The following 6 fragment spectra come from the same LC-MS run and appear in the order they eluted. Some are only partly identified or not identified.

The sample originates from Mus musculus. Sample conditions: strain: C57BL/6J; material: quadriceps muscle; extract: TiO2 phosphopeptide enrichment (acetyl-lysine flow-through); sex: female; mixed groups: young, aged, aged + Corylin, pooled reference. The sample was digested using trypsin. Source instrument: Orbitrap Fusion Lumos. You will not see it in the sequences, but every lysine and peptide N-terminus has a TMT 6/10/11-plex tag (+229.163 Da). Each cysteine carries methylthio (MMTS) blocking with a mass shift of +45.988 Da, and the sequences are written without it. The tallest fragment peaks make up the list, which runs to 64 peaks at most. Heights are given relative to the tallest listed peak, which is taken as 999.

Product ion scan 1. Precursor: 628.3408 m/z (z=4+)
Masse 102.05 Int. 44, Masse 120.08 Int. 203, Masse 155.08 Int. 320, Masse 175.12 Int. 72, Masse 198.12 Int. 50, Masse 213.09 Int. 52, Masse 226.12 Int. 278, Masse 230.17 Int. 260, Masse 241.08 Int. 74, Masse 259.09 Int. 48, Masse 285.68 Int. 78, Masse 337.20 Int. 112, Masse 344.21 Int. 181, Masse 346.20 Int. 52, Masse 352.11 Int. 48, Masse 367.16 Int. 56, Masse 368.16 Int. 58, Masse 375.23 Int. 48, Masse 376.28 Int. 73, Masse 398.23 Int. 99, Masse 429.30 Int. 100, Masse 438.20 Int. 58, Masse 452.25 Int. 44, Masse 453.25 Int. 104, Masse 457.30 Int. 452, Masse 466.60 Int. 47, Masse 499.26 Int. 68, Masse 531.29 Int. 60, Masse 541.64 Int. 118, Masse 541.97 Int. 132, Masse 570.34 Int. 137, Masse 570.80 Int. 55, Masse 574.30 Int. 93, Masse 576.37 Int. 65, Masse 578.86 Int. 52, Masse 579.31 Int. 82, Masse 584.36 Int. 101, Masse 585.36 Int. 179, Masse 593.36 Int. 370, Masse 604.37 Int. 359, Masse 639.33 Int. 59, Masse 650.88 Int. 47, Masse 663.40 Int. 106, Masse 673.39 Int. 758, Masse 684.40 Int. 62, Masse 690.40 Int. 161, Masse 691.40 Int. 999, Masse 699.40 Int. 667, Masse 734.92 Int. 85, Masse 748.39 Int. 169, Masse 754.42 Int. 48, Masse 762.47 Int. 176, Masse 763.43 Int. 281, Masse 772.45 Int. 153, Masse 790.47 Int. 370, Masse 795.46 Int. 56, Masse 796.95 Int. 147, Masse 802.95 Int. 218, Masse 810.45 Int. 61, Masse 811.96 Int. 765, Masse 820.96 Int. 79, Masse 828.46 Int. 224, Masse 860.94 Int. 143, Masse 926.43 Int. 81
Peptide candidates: {"NLFSVPGAPDKPTVS(ph)SVTR": "weak", "NLFSVPGAPDKPTVSS(ph)VTR": "weak"}
The fragments leave the site open.
Protein match: Titin (Ttn, A2ASS6)
Protein positions: 18101-18119
Taxon: Mus musculus
Precursor neutral mass: 2509.334 Da
Marked peaks (top candidate): 175.12 [y1], 375.23 [y3], 926.43 [y8], 748.39 [y11²⁺], 499.26 [y11³⁺], 860.94 [y14²⁺], 574.30 [y14³⁺], 344.21 [b1], 457.30 [b2], 604.37 [b3], 691.40 [b4], 790.47 [b5], 531.29 [y5-H3PO4], 828.46 [y8-H3PO4], 593.36 [y9-H3PO4²⁺], 650.88 [y10-H3PO4²⁺], 699.40 [y11-H3PO4²⁺], 734.92 [y12-H3PO4²⁺], 763.43 [y13-H3PO4²⁺], 811.96 [y14-H3PO4²⁺], 673.39 [b4-H2O], 772.45 [b5-H2O], 429.30 [a2], 576.37 [a3], 663.40 [a4], 762.47 [a5], 155.08 [PG internal], 213.09 [PD internal], 226.12 [PGA internal], 438.20 [PGAPD internal], 570.34 [PDK internal], 795.46 [PGAPDK internal], 120.08 [Imm-F], 230.17 [whole tag]

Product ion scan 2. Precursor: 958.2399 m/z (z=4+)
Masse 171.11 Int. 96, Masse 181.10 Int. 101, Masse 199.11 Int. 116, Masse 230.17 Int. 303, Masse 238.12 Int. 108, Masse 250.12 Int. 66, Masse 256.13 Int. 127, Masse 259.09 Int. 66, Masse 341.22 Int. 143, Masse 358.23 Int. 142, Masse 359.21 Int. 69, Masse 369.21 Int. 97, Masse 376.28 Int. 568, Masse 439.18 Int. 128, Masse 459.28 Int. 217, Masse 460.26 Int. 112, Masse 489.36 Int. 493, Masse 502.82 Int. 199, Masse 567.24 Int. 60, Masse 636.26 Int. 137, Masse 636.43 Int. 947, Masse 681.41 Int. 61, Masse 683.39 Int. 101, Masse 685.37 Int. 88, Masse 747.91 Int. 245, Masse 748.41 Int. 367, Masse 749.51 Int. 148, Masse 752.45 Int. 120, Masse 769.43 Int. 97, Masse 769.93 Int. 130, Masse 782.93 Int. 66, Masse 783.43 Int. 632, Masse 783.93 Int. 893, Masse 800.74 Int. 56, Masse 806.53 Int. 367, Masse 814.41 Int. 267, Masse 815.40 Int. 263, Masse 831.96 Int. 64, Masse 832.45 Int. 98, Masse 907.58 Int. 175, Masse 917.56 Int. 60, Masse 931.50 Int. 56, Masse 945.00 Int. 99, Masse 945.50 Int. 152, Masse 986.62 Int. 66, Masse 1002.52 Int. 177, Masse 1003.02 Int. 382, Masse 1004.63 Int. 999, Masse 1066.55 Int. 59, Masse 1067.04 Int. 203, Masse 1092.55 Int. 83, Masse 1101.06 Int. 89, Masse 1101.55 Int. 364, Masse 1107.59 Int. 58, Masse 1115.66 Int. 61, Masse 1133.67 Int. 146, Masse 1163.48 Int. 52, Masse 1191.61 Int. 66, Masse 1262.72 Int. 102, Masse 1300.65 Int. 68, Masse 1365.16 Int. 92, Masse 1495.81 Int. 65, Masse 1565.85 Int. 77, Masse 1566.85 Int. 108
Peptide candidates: {"QTPEEPPKEAPPEDQS(ph)PTAEEPTGIFLK": "strong"}
Monoisotopic mass: 3828.9319 Da
Protein match: Myosin-binding protein C, fast-type (Mybpc2, Q5XKE0)
Protein positions: 25-52
Taxon: Mus musculus
Precursor neutral mass: 3828.930 Da
Order not shown by the fragments: P3-E4, P6-K8, P12-E13, S16-A19
Marked peaks: 376.28 [y1], 489.36 [y2], 636.43 [y3], 749.51 [y4], 806.53 [y5], 907.58 [y6], 1004.63 [y7], 502.82 [y7²⁺], 1133.67 [y8], 1262.72 [y9], 358.23 [b1], 459.28 [b2], 685.37 [b4], 814.41 [b5], 683.39 [b8²⁺], 747.91 [b9²⁺], 1565.85 [b10], 783.43 [b10²⁺], 831.96 [b11²⁺], 945.00 [b13²⁺], 1002.52 [b14²⁺], 1066.55 [b15²⁺], 986.62 [y7-H2O], 1115.66 [y8-H2O], 1101.06 [b16-H3PO4²⁺], 171.11 [GI internal], 181.10 [TP-H2O internal], 199.11 [TP internal], 238.12 [PTG-H2O internal], 256.13 [PTG internal], 259.09 [EE internal], 369.21 [PTGI internal], 439.18 [PPED internal], 567.24 [PPEDQ internal], 681.41 [EPPK internal], 752.45 [PPKEA internal], 230.17 [whole tag], 748.41 [b9²⁺ 13C], 783.93 [b10²⁺ 13C], 832.45 [b11²⁺ 13C], 945.50 [b13²⁺ 13C], 1003.02 [b14²⁺ 13C], 1566.85 [b10 13C]

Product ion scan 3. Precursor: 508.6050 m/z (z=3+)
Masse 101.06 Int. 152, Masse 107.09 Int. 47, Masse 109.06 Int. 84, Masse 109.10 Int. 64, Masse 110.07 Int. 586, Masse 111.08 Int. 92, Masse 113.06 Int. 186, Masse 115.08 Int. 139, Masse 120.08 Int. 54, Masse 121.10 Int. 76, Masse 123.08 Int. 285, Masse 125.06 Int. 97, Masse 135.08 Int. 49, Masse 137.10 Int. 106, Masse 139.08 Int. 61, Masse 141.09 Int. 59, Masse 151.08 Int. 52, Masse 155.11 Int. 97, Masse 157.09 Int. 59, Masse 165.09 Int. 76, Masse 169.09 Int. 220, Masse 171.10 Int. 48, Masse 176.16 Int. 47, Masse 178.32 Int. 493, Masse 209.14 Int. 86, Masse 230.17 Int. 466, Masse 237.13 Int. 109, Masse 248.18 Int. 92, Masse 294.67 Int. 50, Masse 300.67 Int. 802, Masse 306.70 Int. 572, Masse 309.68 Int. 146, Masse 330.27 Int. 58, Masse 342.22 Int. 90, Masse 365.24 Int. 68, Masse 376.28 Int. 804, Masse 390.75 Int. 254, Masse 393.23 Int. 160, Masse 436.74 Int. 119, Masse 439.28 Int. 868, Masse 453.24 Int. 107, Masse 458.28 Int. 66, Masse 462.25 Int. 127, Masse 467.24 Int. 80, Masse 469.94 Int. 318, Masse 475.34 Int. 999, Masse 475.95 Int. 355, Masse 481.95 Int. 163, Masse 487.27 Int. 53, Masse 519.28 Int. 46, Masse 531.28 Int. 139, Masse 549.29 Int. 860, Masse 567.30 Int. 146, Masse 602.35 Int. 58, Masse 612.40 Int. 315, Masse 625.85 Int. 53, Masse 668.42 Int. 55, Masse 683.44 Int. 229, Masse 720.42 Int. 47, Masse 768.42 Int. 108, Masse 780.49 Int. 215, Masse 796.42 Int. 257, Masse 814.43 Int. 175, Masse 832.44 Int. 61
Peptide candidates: {"YS(ph)SPPAHVK": "weak", "YSS(ph)PPAHVK": "weak"}
The fragments leave the site open.
Protein match: Titin (Ttn, A2ASS6)
Protein positions: 33931-33939
Taxon: Mus musculus
Precursor neutral mass: 1522.793 Da
Marked peaks (top candidate): 376.28 [y1], 475.34 [y2], 612.40 [y3], 306.70 [y3²⁺], 683.44 [y4], 342.22 [y4²⁺], 780.49 [y5], 390.75 [y5²⁺], 439.28 [y6²⁺], 393.23 [b1], 462.25 [b2-H3PO4], 549.29 [b3-H3PO4], 814.43 [b6-H3PO4], 365.24 [a1], 475.95 [prec-H3PO4³⁺], 209.14 [HV-CO internal], 237.13 [HV internal], 110.07 [Imm-H], 230.17 [whole tag]

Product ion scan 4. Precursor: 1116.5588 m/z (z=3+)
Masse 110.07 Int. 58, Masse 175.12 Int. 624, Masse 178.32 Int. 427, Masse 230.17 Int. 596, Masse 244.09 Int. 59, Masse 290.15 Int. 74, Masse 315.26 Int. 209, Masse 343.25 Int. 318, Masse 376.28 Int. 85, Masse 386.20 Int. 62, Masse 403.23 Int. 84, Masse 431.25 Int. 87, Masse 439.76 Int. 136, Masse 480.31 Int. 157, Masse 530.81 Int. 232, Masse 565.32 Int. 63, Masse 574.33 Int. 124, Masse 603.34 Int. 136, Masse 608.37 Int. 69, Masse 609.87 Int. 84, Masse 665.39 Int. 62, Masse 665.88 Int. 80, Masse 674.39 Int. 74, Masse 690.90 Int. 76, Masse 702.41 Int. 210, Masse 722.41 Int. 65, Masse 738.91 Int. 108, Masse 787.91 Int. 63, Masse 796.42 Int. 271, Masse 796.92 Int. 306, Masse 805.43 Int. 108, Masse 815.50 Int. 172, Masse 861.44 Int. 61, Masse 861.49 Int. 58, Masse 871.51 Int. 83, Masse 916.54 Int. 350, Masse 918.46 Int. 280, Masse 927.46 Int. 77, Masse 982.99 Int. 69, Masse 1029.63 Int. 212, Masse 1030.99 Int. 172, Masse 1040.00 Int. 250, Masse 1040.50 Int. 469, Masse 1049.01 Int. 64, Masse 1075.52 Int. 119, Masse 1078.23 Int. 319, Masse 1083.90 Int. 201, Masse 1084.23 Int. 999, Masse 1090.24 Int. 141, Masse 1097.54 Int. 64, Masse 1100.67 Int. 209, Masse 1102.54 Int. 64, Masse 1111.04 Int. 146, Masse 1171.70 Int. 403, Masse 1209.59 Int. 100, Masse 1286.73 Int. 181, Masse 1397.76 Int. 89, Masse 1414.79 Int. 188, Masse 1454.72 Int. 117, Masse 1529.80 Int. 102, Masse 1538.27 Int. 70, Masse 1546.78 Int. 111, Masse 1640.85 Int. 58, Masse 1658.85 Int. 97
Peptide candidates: {"IHQNRLS(ph)SVTEDEDQDAALTIVTVLDR": "strong", "IHQNRLSS(ph)VTEDEDQDAALTIVTVLDR": "very weak"}
The fragments leave the site open.
Monoisotopic mass: 3346.6609 Da
Protein match: Caveolae-associated protein 4 (Cavin4, A2AMM0)
Protein positions: 13-39
Taxon: Mus musculus
Precursor neutral mass: 3346.655 Da
Order not shown by the fragments: L6-D12, T23-V24
Marked peaks (top candidate): 175.12 [y1], 290.15 [y2], 403.23 [y3], 603.34 [y5], 702.41 [y6], 815.50 [y7], 916.54 [y8], 1029.63 [y9], 1100.67 [y10], 1171.70 [y11], 1286.73 [y12], 1414.79 [y13], 1529.80 [y14], 1658.85 [y15], 343.25 [b1], 480.31 [b2], 608.37 [b3], 722.41 [b4], 439.76 [b5²⁺], 386.20 [y3-NH3], 1397.76 [y13-NH3], 1640.85 [y15-H2O], 861.49 [b5-NH3], 431.25 [b5-NH3²⁺], 530.81 [b7-H3PO4²⁺], 574.33 [b8-H3PO4²⁺], 674.39 [b10-H3PO4²⁺], 738.91 [b11-H3PO4²⁺], 796.42 [b12-H3PO4²⁺], 918.46 [b14-H3PO4²⁺], 1040.00 [b16-H3PO4²⁺], 1075.52 [b17-H3PO4²⁺], 1111.04 [b18-H3PO4²⁺], 315.26 [a1], 1083.90 [prec-H3PO4³⁺], 244.09 [DQ internal], 110.07 [Imm-H], 230.17 [whole tag], 796.92 [b12-H3PO4²⁺ 13C], 1040.50 [b16-H3PO4²⁺ 13C]

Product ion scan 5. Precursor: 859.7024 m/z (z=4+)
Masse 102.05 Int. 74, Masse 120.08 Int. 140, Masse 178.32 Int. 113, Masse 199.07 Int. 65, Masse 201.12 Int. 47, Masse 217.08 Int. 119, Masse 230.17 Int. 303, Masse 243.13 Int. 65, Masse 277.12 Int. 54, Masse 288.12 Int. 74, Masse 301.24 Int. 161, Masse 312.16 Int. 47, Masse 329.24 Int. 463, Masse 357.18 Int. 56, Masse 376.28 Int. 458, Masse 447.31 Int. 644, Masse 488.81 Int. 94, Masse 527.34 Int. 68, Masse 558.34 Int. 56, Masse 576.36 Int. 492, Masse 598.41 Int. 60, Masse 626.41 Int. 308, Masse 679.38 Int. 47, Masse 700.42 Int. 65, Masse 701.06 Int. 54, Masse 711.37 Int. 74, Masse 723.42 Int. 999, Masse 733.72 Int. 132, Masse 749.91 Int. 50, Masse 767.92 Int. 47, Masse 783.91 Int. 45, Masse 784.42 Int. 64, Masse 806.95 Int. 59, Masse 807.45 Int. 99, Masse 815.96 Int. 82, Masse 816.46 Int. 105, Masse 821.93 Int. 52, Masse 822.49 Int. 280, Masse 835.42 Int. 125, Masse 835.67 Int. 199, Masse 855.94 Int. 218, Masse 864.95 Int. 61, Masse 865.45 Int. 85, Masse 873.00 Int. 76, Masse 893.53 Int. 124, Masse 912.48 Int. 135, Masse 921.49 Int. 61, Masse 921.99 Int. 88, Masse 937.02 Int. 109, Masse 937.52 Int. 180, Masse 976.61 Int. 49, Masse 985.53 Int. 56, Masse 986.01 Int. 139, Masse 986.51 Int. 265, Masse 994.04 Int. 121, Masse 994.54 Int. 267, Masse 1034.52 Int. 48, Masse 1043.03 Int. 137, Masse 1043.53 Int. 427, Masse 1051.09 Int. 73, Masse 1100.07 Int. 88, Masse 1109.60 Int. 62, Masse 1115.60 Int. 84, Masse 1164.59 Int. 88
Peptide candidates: {"VPTVPPRPGSS(ph)LSGSIENLESEAVFEAK": "weak", "VPTVPPRPGS(ph)SLSGSIENLESEAVFEAK": "weak", "VPTVPPRPGSSLS(ph)GSIENLESEAVFEAK": "very weak"}
The fragments leave the site open.
Protein match: Striated muscle-specific serine/threonine-protein kinase (Speg, Q62407)
Protein positions: 2313-2340
Taxon: Mus musculus
Precursor neutral mass: 3434.780 Da
Marked peaks (top candidate): 376.28 [y1], 447.31 [y2], 576.36 [y3], 723.42 [y4], 822.49 [y5], 893.53 [y6], 1109.60 [y8], 329.24 [b1], 527.34 [b3], 626.41 [b4], 976.61 [b7], 488.81 [b7²⁺], 864.95 [b15²⁺], 921.49 [b16²⁺], 986.01 [b17²⁺], 1043.03 [b18²⁺], 558.34 [y3-H2O], 700.42 [b12-H3PO4²⁺], 783.91 [b13-H2O²⁺], 815.96 [b15-H3PO4²⁺], 855.94 [b15-H2O²⁺], 912.48 [b16-H2O²⁺], 937.02 [b17-H3PO4²⁺], 994.04 [b18-H3PO4²⁺], 1034.52 [b18-NH3²⁺], 301.24 [a1], 598.41 [a4], 199.07 [ES-H2O internal], 201.12 [TV internal], 217.08 [ES internal], 243.13 [IE internal], 277.12 [FE internal], 288.12 [SEA internal], 357.18 [IEN internal], 102.05 [Imm-E], 120.08 [Imm-F], 230.17 [whole tag], 784.42 [b13-H2O²⁺ 13C], 816.46 [b15-H3PO4²⁺ 13C], 865.45 [b15²⁺ 13C], 921.99 [b16²⁺ 13C], 937.52 [b17-H3PO4²⁺ 13C], 986.51 [b17²⁺ 13C], 994.54 [b18-H3PO4²⁺ 13C]

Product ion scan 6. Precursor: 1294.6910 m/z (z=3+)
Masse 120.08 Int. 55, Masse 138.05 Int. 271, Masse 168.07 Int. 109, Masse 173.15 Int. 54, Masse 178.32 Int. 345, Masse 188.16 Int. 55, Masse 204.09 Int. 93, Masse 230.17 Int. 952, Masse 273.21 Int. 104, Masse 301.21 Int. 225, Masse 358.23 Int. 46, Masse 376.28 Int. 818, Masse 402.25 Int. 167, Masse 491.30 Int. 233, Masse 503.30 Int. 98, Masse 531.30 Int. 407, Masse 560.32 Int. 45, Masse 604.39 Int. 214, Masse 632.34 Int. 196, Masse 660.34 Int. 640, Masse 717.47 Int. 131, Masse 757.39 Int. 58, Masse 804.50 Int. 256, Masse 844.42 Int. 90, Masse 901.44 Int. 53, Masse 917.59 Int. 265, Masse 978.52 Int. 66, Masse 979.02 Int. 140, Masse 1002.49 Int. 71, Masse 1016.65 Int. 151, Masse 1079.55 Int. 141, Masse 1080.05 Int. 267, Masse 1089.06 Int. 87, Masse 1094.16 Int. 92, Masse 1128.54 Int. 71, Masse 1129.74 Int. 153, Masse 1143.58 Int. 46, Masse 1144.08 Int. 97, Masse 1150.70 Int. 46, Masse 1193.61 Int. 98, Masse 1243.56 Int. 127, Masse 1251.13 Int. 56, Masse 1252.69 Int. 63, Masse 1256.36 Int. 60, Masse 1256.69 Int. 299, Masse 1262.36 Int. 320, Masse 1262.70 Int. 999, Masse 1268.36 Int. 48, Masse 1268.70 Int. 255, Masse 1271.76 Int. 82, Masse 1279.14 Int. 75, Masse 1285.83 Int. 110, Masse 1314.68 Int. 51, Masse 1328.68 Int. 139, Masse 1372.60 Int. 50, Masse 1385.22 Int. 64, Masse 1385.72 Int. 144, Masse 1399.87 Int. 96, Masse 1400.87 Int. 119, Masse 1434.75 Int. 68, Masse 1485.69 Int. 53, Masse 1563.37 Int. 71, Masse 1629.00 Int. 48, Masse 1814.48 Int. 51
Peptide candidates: {"ATEEPSGTGS(ph)DELIKSDQVNGVLVLSLLDK": "strong"}
Monoisotopic mass: 3881.0531 Da
Protein match: Caveolae-associated protein 1 (Cavin1, O54724)
Protein positions: 33-62
Taxon: Mus musculus
Precursor neutral mass: 3881.051 Da
Order not shown by the fragments: G9-D17, Q18-V19, G21-V22
Marked peaks: 376.28 [y1], 491.30 [y2], 604.39 [y3], 717.47 [y4], 804.50 [y5], 917.59 [y6], 1016.65 [y7], 1129.74 [y8], 1285.83 [y10], 1399.87 [y11], 301.21 [b1], 402.25 [b2], 531.30 [b3], 660.34 [b4], 757.39 [b5], 844.42 [b6], 901.44 [b7], 1002.49 [b8], 1128.54 [b17²⁺], 1243.56 [b11-H3PO4], 1372.60 [b12-H3PO4], 1485.69 [b13-H3PO4], 978.52 [b15-H3PO4²⁺], 1079.55 [b17-H3PO4²⁺], 1143.58 [b18-H3PO4²⁺], 273.21 [a1], 503.30 [a3], 632.34 [a4], 560.32 [KSD internal], 230.17 [whole tag], 979.02 [b15-H3PO4²⁺ 13C], 1080.05 [b17-H3PO4²⁺ 13C], 1144.08 [b18-H3PO4²⁺ 13C], 1400.87 [y11 13C]